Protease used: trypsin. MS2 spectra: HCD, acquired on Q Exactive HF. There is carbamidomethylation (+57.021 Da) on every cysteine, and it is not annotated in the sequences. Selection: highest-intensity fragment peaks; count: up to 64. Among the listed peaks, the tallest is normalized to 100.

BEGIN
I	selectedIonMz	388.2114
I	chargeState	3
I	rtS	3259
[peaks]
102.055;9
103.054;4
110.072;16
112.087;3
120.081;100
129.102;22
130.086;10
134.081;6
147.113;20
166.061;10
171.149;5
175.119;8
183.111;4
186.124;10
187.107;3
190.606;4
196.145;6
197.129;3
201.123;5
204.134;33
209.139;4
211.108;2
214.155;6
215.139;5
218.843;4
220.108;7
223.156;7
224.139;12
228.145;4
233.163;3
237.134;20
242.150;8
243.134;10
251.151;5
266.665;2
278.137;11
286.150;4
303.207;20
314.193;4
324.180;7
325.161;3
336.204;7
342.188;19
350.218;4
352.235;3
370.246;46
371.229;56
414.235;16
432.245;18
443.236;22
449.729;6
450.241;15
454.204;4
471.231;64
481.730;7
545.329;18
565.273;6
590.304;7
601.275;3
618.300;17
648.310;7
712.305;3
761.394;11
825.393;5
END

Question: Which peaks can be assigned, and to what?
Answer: y(1) at 147.113 | y(2) at 204.134 | y(3) at 303.207 | y(4) at 432.245 | y(5) at 545.329 | b(2) at 228.145 | b(3) at 342.188 | b(4) at 471.231 | b(5) at 618.300 | y(1)-H2O at 129.102 | y(1)-NH3 at 130.086 | y(2)-H2O at 186.124 | y(2)-NH3 at 187.107 | y(4)-H2O at 414.235 | b(3)-H2O at 324.180 | b(3)-NH3 at 325.161 | b(4)-NH3 at 454.204 | b(5)-NH3 at 601.275 | a(3) at 314.193 | a(4) at 443.236 | a(5) at 590.304 | int. LE-CO at 215.139 | int. LE at 243.134 | imm E at 102.055 | imm R-NH3 at 112.087 | imm F at 120.081

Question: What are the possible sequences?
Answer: RANEFLEVGK
Conf.: secure, 99%
Apparently also in the isolation window: VVHIM[Oxidation]DFQR (3+), giving y(1) at 175.119 | b(3) at 336.204 | y(4) at 565.273 | y(5) at 712.305 | y(6) at 825.393